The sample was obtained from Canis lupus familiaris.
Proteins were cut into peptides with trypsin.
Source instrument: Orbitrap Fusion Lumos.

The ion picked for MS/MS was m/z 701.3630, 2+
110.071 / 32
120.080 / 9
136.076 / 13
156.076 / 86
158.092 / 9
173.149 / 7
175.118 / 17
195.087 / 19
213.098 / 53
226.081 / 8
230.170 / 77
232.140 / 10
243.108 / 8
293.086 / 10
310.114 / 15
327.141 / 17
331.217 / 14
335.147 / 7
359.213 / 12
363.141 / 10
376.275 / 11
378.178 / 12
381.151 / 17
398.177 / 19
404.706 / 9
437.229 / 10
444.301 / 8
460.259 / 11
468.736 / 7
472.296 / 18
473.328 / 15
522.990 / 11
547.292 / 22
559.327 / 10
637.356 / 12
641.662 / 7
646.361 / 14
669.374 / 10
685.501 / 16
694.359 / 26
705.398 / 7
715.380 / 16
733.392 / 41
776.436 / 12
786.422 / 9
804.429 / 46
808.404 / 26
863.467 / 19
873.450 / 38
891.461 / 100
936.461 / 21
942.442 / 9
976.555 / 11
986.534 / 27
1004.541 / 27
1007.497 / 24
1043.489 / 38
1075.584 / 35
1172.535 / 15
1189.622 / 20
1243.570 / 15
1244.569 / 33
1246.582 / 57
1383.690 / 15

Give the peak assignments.
156.076 = y1 | 213.098 = y2 | 327.141 = y3 | 398.177 = y4 | 472.296 = b2 | 559.327 = b3 | 646.361 = b4 | 733.392 = b5 | 804.429 = b6 | 891.461 = b7 | 1004.541 = b8 | 1075.584 = b9 | 1189.622 = b10 | 195.087 = y2-H2O | 310.114 = y3-NH3 | 381.151 = y4-NH3 | 715.380 = b5-H2O | 786.422 = b6-H2O | 873.450 = b7-H2O | 986.534 = b8-H2O | 444.301 = a2 | 705.398 = a5 | 776.436 = a6 | 863.467 = a7 | 976.555 = a8 | 243.108 = int ANG | 110.071 = Imm-H | 230.170 = tag ion

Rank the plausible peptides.
[TMT6plex]-IESSSASLANGH
Estimated confidence: 98%

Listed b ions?
b2, b3, b4, b5, b6, b7, b8, b9 and b10.